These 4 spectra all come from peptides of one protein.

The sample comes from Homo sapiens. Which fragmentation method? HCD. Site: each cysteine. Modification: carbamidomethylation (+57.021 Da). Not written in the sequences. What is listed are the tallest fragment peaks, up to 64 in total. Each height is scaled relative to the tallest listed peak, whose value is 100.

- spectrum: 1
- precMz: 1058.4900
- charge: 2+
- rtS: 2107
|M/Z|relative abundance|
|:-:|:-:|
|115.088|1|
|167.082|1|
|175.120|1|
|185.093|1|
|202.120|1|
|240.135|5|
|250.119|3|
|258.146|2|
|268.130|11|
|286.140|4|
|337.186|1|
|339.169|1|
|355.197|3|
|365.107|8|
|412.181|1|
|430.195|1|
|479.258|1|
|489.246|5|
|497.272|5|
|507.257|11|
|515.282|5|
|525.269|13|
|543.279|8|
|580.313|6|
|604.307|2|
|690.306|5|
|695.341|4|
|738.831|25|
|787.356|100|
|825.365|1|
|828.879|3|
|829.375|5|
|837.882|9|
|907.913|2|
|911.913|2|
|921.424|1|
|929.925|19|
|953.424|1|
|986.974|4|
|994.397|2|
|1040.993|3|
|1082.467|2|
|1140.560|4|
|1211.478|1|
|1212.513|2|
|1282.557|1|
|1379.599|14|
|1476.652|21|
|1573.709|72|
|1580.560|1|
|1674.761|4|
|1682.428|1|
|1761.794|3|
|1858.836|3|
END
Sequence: GSLPSTPPPAEEEEDELYR, firm
Fragment assignments:
167.08	internal PS-H2O
175.12	y1
185.09	internal PS
240.14	b3-H2O
258.15	b3
268.13	internal PST-H2O
286.14	internal PST
337.19	b4-H2O
355.20	b4
515.28	a6
525.27	b6-H2O
543.28	b6
580.31	y4
690.31	y11^2+
695.34	y5
738.83	y12^2+
787.36	y13^2+
828.88	y14-H2O^2+
829.38	y14-NH3^2+
837.88	y14^2+
929.93	y16^2+
953.42	y7
1082.47	y8
1282.56	y10
1379.60	y11
1476.65	y12
1573.71	y13
1674.76	y14
1761.79	y15
1858.84	y16

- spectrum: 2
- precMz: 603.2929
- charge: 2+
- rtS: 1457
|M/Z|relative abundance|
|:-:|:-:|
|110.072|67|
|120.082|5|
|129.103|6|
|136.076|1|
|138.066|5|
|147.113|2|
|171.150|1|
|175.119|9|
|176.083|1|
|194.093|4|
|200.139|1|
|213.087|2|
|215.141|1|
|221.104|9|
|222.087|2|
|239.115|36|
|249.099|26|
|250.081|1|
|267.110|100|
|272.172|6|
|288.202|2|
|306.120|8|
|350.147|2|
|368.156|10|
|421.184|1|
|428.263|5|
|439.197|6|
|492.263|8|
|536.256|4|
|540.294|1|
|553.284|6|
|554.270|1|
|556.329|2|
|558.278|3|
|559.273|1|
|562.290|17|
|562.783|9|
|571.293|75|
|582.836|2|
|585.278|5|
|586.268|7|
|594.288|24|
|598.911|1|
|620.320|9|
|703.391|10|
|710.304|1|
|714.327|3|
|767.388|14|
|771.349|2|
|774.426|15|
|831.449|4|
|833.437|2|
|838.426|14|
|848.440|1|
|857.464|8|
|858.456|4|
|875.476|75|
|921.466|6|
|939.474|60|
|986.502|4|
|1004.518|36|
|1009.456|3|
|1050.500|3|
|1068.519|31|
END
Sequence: HETAFQGM(ox)LR, firm
Fragment assignments:
110.07	immonium H
120.08	immonium F
175.12	y1
239.12	a2
249.10	b2-H2O
267.11	b2
288.20	y2
350.15	b3-H2O
368.16	b3
421.18	b4-H2O
428.26	y4-CH4SO
439.20	b4
492.26	y4
571.29	p-CH4SO^2+
586.27	b5
594.29	p-H2O^2+
620.32	y5
703.39	y6-CH4SO
714.33	b6
767.39	y6
771.35	b7
774.43	y7-CH4SO
838.43	y7
875.48	y8-CH4SO
921.47	y8-H2O
939.47	y8
1004.52	y9-CH4SO
1050.50	y9-H2O
1068.52	y9

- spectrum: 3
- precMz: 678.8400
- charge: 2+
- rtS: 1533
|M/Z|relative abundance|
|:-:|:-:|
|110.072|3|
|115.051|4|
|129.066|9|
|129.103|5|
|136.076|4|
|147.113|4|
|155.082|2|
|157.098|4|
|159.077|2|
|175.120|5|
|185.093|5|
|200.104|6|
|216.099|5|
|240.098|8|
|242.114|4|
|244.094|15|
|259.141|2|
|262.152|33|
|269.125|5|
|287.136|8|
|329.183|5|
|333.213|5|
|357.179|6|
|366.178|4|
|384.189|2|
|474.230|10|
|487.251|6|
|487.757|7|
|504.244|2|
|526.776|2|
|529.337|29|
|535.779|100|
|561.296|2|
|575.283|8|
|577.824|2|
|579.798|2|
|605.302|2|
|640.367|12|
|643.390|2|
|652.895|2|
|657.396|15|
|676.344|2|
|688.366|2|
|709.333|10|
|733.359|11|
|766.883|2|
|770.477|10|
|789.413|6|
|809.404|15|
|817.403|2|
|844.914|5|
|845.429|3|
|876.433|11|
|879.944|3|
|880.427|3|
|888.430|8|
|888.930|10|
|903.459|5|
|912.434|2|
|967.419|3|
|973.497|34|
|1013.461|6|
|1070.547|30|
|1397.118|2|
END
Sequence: AGASPPSTLTPDSR, firm
Fragment assignments:
129.07	b2
157.10	internal SP-CO
159.08	internal AS
175.12	y1
185.09	internal SP
200.10	b3
216.10	internal GAS
259.14	a4
262.15	y2
269.13	b4-H2O
287.14	b4
366.18	b5-H2O
384.19	b5
474.23	y4
487.25	y9^2+
487.76	y9^2+ isotope
526.78	y10-H2O^2+
535.78	y10^2+
575.28	y5
688.37	y6
789.41	y7
973.50	y9
1070.55	y10

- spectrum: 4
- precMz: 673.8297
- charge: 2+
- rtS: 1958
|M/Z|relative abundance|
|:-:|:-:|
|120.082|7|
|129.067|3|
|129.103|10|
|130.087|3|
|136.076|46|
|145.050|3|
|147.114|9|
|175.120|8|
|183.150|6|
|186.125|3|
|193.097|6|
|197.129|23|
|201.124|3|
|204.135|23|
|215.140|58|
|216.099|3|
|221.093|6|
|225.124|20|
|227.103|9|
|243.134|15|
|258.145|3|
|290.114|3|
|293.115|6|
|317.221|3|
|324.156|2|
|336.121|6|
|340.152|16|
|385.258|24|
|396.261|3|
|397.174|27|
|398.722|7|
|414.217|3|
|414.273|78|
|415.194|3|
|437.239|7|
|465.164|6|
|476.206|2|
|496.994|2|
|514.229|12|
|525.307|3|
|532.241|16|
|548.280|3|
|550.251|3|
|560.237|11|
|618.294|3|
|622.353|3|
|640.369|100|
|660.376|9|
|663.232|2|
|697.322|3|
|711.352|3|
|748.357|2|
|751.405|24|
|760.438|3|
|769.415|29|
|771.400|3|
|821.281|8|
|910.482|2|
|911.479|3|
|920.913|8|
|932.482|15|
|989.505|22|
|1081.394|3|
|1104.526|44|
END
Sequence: ELDGYEPEPLGK, firm
Fragment assignments:
129.10	y1-H2O
130.09	y1-NH3
136.08	immonium Y
147.11	y1
186.13	y2-H2O
193.10	internal GY-CO
204.14	y2
215.14	a2
221.09	internal GY
225.12	b2-H2O
227.10	internal EP
243.13	b2
293.12	internal YE
317.22	y3
324.16	internal PEP
336.12	internal DGY
340.15	b3-H2O
396.26	y4-H2O
397.17	b4-H2O
414.27	y4
437.24	internal PEPL
465.16	internal DGYE
525.31	y5-H2O
560.24	b5-H2O
622.35	y6-H2O
640.37	y6
751.41	y7-H2O
769.42	y7
932.48	y8
989.51	y9
1104.53	y10

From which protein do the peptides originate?
Induced myeloid leukemia cell differentiation protein Mcl-1 (MCL1, Q07820).

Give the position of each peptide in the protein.
AGASPPSTLTPDSR (61-74), ELDGYEPEPLGK (125-136), GSLPSTPPPAEEEEDELYR (158-176), HETAFQGMLR (224-233).

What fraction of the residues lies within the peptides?
Out of 350 residues, 55; that is 16%.